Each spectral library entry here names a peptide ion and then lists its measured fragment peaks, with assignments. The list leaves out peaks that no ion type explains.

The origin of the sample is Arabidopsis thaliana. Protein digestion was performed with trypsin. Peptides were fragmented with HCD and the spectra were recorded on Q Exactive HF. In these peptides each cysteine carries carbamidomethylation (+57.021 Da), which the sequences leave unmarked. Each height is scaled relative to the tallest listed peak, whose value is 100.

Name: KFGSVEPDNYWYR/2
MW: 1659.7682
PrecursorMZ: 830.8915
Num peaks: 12
136.0773 8 Y immonium
175.1190 11 y1
631.3199 10 b6-NH3
648.3340 36 b6
801.3712 16 y5
821.8847 12 precursor-H2O 2+
860.4059 12 b8
1013.4460 100 y7
1142.4791 36 y8
1241.5482 11 y9
1385.6254 60 y11
1532.6830 45 y12
Estimated confidence: 0.99